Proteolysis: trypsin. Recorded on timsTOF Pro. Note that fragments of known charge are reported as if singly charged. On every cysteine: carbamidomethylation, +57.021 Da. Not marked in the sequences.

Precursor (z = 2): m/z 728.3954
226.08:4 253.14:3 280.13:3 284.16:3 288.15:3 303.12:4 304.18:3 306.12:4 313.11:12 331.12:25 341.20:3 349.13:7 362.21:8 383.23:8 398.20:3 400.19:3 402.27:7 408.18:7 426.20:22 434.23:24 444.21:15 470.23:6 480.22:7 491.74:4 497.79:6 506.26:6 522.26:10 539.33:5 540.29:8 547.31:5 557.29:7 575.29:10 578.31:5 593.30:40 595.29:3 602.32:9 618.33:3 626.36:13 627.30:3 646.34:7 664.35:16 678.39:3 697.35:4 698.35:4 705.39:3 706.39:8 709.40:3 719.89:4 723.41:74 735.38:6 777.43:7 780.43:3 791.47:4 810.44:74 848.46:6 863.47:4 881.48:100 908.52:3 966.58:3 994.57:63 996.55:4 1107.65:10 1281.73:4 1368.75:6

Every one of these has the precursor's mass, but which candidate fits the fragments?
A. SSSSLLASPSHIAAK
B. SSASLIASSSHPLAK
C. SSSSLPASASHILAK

Best fit: A
Matched fragment ions of the b and y series: 15 for A, 2 for B and 6 for C.

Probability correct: 99%
What each peak is: {"881.48": "y9+", "810.44": "y8+", "723.41": "y7+", "994.57": "y10+", "331.12": "b4-H2O+", "444.21": "b5-H2O+", "626.36": "y6+", "575.29": "b6+", "1107.65": "y11+", "706.39": "y7-NH3+", "362.21": "y7++", "349.13": "b4+", "402.27": "y4+", "557.29": "b6-H2O+", "646.34": "b7+", "497.79": "y10++", "1368.75": "y14+", "539.33": "y5+", "547.31": "a6+", "719.89": "p-NH3++", "1281.73": "y13+", "863.47": "y9-H2O+", "288.15": "int(SSL)", "705.39": "y7-H2O+"}